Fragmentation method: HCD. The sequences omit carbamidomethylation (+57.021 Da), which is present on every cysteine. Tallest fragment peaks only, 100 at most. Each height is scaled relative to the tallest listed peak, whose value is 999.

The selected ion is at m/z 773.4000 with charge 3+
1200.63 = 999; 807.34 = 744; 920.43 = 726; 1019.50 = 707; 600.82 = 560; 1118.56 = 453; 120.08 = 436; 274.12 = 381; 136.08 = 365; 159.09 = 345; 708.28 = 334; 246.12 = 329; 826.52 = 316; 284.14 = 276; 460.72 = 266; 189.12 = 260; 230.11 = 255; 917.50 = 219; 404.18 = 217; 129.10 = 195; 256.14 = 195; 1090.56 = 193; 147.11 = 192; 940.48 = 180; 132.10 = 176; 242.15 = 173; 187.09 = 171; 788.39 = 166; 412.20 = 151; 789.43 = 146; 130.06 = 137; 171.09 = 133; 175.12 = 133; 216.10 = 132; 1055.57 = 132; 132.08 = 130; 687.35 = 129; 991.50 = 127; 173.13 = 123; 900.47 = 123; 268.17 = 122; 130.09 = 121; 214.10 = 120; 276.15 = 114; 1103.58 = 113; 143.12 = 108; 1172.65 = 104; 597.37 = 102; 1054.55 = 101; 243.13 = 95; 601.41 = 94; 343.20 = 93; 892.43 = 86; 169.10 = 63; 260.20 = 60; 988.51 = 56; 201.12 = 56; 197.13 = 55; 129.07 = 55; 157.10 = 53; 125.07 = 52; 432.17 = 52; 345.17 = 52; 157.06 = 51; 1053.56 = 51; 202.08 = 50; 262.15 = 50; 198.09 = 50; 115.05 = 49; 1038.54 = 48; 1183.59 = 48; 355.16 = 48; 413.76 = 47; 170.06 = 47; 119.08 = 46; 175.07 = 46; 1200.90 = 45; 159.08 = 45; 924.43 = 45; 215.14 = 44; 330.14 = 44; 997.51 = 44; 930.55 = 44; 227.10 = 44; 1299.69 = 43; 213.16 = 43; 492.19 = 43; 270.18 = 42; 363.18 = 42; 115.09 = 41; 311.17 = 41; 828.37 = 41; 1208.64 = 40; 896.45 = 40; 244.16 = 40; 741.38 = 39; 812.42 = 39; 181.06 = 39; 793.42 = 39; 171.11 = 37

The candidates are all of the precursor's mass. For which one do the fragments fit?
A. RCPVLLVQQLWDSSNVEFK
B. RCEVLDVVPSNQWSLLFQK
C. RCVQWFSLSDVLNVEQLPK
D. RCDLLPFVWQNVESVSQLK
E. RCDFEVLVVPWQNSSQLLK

(E)
Series b and y, matched ions: 1 for A, 3 for B, 2 for C, 3 for D and 14 for E.

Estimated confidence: 0.90
Peak assignments: F immonium (120.08), y1-18 (129.10), y1-17 (130.09), y1 (147.11), int(SS-18) (157.06), W immonium (159.09), int(SS) (175.07), int(VP) (197.13), int(SQ-18) (198.09), int(NS) (202.08), int(VL) (213.16), int(SQ) (216.10), int(QL) (242.15), int(PW-28) (256.14), y2 (260.20), int(PW) (284.14), int(QNS) (330.14), b6(2+) (404.18), int(PWQ) (412.20), b3 (432.17), b7(2+) (460.72), y10(2+) (600.82), b5 (708.28), b6 (807.34), a7 (892.43), y8-17 (900.47), y8 (917.50), b7 (920.43), a8 (991.50), b8 (1019.50), a9 (1090.56), y9 (1103.58), b9 (1118.56), y10 (1200.63)